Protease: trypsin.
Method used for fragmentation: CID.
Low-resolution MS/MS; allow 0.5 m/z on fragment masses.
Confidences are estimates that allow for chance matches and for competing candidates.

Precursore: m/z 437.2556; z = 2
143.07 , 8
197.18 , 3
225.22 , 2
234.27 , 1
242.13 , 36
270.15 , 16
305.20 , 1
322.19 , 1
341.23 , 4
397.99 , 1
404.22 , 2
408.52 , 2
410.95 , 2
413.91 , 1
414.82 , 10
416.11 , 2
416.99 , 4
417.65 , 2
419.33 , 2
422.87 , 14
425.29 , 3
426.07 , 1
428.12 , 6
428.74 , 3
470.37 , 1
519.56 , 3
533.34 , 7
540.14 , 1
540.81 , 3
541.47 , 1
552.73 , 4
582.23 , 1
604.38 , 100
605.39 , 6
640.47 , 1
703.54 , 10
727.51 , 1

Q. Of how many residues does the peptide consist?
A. Number of residues: 8.

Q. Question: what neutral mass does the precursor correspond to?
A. Computed: 872.497 Da. Method: (m/z − 1.00728) × 2.

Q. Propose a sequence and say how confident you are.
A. [+57.0215]-LVAEVASK
Confidence in the match: fairly high, 85%

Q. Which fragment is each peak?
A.
* 305.20 = y3 +ASK
* 533.34 = y5 +EV
* 604.38 = y6 +A
* 703.54 = y7 +V
* 270.15 = b2 +[+57.0215]-LV
* 341.23 = b3 +A
* 143.07 = a1
* 242.13 = a2
* 605.39 = y6+i

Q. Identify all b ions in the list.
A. b2 and b3.

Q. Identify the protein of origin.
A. Chaperonin GroEL (groEL, P28598), residues 72 to 79.

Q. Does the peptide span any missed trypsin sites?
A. No, none.